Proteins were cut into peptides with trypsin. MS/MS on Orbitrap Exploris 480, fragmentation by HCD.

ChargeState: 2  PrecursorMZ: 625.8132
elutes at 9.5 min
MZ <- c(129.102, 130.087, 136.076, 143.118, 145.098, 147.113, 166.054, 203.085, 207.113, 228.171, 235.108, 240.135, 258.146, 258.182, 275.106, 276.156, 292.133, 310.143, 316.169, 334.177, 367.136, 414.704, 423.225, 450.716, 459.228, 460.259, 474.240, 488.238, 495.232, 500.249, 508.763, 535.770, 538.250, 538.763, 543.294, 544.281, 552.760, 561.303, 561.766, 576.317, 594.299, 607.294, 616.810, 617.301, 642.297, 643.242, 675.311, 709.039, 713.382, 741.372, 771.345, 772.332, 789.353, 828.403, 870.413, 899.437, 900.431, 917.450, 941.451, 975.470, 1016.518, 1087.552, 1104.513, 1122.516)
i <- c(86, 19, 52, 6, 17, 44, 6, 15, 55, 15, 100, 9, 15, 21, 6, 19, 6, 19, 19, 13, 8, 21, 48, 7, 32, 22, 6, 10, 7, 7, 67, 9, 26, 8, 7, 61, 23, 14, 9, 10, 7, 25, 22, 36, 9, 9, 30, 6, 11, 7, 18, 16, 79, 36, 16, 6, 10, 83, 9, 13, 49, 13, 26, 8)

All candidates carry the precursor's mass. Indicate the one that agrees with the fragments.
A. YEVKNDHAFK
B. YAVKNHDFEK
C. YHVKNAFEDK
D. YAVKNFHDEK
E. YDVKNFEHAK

Candidate B. Matched b and y ion counts: 6 for A, 21 for B, 7 for C, 17 for D and 6 for E.

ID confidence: firm
Peak annotations: 129.102 = y1-H2O | 130.087 = y1-NH3 | 136.076 = imm. Y | 147.113 = y1 | 207.113 = a2 | 228.171 = internal VK | 235.108 = b2 | 258.146 = y2-H2O | 276.156 = y2 | 316.169 = b3-H2O | 334.177 = b3 | 367.136 = internal NHD | 414.704 = b7^2+ | 423.225 = y3 | 450.716 = y7-NH3^2+ | 459.228 = y7^2+ | 488.238 = b8^2+ | 495.232 = internal KNHD | 500.249 = y8-NH3^2+ | 508.763 = y8^2+ | 535.770 = y9-NH3^2+ | 538.250 = y4 | 544.281 = y9^2+ | 552.760 = b9^2+ | 576.317 = b5 | 616.810 = p-H2O^2+ | 617.301 = p-NH3^2+ | 675.311 = y5 | 771.345 = y6-H2O | 772.332 = y6-NH3 | 789.353 = y6 | 828.403 = b7 | 899.437 = y7-H2O | 900.431 = y7-NH3 | 917.450 = y7 | 975.470 = b8 | 1016.518 = y8 | 1087.552 = y9 | 1104.513 = b9